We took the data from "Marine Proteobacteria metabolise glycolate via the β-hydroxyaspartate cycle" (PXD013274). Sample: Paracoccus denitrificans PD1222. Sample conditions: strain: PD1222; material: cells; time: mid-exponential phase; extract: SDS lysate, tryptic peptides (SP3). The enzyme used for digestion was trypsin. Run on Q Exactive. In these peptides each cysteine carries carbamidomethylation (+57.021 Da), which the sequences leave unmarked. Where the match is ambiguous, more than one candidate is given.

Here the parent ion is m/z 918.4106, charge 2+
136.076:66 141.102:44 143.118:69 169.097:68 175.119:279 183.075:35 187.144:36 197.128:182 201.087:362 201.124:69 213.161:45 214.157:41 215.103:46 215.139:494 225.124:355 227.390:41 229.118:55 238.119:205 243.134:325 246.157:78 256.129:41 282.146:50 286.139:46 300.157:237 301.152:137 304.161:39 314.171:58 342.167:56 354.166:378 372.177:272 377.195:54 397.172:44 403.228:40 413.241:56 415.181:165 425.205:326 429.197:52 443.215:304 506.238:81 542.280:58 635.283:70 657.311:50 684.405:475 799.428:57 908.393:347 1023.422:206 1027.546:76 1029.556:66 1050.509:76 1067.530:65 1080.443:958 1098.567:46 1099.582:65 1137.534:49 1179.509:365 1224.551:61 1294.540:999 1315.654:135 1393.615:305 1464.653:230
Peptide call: EIEAVDVGDSWEEMAR, high, 99%
Molecular formula: C77H118N20O30S | Intensity explained: 75% | Backbone bonds with an ion: 13 of 15 | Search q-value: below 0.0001 | Species: Paracoccus denitrificans | Residues whose order the peaks leave open: E1-I2, S10-W11
Marked peaks: y11 = 1294.540 | y9 = 1080.443 | a2 = 215.139 | b3-H2O = 354.166 | y10 = 1179.509 | internal EA = 201.087 | b2-H2O = 225.124 | y7 = 908.393 | b4-H2O = 425.205 | b2 = 243.134 | y12 = 1393.615 | b4 = 443.215 | y1 = 175.119 | b3 = 372.177 | internal EAV = 300.157 | y13 = 1464.653 | y8 = 1023.422 | internal EAVD = 415.181 | y4 = 506.238 | y2 = 246.157 | y5 = 635.283 | b5 = 542.280 | internal IEA = 314.171 | internal IEAV = 413.241 | y3 = 377.195 | internal EAV-H2O = 282.146 | b6 = 657.311 | internal AVD = 286.139 | internal VD = 215.103 | internal EA-H2O = 183.075
Probably co-isolated: QIAM(ox)HIAATNPASLSEADLDPALVER [z=3] - y2 = 304.161 | y3 = 403.228 | y6 = 684.405 | y7 = 799.428 | y9 = 1027.546 | b10 = 1067.530